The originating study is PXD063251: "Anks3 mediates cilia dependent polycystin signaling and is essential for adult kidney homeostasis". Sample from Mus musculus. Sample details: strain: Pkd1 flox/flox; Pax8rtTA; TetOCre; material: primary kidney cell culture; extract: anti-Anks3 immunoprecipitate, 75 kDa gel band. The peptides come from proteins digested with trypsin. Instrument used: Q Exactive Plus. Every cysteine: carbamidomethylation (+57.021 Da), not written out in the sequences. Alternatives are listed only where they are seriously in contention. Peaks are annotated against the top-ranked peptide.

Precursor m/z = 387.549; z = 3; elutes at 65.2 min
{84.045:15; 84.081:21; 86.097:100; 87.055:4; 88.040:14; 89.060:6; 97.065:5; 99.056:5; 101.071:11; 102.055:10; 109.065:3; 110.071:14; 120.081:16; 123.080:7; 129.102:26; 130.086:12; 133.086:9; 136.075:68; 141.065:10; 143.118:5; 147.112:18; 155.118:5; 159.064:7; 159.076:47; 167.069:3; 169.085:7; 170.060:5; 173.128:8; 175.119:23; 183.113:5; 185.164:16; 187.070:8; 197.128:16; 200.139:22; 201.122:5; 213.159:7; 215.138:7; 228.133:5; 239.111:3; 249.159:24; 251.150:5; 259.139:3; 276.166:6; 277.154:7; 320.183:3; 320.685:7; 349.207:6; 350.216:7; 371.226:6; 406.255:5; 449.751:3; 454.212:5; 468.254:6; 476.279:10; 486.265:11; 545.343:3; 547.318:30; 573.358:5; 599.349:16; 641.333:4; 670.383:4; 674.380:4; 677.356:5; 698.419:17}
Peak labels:
- K-17 immonium, 84.08
- L/I immonium, 86.10
- a1, 88.04
- H immonium, 110.07
- y1-18, 129.10
- y1-17, 130.09
- Y immonium, 136.08
- y1, 147.11
- a2, 159.08
- int. LV-28, 185.16
- b2, 187.07
- int. LV, 213.16
- int. HT, 239.11
- int. YL-28, 249.16
- int. LH, 251.15
- int. YL, 277.15
- y3, 349.21
- int. VLH, 350.22
- y7^2, 406.26
- y4-18, 468.25
- y4, 486.27
- y5, 599.35
- y6, 698.42
Proposed sequence: DAYLVLHTTK
How sure: very strong
Molecular formula: C53H85N13O16
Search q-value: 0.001
Protein match: Scinderin (Scin, Q60604)
Position in protein: 44-53
Observed mass: 1159.625 Da
Specificity: one end was not made by the enzyme